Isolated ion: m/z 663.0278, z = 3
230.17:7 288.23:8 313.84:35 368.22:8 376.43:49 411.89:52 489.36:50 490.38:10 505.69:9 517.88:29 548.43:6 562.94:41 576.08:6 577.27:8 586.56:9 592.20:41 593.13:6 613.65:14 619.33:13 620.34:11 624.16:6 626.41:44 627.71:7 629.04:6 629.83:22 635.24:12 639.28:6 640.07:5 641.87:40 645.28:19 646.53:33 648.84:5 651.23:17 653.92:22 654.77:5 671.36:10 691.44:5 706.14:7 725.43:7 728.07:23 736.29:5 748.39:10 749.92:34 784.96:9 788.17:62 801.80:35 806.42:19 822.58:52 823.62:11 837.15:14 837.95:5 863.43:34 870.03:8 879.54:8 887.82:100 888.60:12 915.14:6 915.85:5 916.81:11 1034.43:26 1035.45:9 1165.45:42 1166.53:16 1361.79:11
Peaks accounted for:
376.43,y1
489.36,y2
626.41,y3
313.84,y3(2+)
725.43,y4
822.58,y5
411.89,y5(2+)
505.69,y7(2+)
562.94,y8(2+)
619.33,b3
748.39,b4
863.43,b5
1034.43,b7
517.88,b7(2+)
1165.45,b8
1361.79,b10
806.42,b12(2+)
823.62,y5 isotope
1035.45,b7 isotope
1166.53,b8 isotope
Interpretation: (tmt)-LFQ(deam)EDNGMPVHLK(tmt), high
PTMs: a TMT 6/10/11-plex tag on the N-terminus, deamidation on Q3 and a TMT 6/10/11-plex tag on K13
Precursor mass error: -1.7 ppm
Share of listed intensity explained: 44%
Neutral mass: 1986.062 Da

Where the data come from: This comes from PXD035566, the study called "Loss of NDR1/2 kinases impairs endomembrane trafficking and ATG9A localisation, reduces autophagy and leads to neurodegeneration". Sample: Mus musculus. The protease used was trypsin. Fragmentation was carried out by CID, with Orbitrap Eclipse as the instrument. Expect fragment mass errors of up to 0.5 m/z.